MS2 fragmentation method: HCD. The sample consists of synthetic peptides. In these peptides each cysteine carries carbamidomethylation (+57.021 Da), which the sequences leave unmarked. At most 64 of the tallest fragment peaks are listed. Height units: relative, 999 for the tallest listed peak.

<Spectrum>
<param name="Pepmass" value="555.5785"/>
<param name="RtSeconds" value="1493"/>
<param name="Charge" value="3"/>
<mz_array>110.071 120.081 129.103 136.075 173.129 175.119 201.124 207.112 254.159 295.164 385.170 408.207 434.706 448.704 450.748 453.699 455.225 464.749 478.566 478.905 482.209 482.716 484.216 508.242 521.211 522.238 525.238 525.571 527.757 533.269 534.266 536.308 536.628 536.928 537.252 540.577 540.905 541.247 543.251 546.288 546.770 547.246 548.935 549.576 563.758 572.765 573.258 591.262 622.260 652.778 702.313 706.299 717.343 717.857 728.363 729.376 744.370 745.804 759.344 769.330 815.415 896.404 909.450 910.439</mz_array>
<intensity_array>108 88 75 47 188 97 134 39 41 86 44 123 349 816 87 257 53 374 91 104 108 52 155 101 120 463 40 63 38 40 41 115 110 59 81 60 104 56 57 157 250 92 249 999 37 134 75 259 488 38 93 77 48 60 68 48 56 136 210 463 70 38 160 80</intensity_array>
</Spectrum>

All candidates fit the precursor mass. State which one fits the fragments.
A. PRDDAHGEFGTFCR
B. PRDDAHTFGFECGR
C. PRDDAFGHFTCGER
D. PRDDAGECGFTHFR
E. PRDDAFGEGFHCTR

Select C (PRDDAFGHFTCGER). Matched b and y ions: 7 for A, 8 for B, 19 for C, 6 for D and 11 for E.

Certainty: 0.99
Explained peaks: p-H2O+++ 549.576 | b8++ 448.704 | y5 622.260 | b9++ 522.238 | y6 769.330 | y10++ 591.262 | y7++ 453.699 | b7 759.344 | b4 484.216 | b13++ 745.804 | b10++ 572.765 | y4 521.211 | imm. H 110.071 | y8++ 482.209 | y1 175.119 | b6 702.313 | imm. F 120.081 | y12++ 706.299 | y6++ 385.170 | b2 254.159 | b11++ 652.778 | b8 896.404 | b10-H2O++ 563.758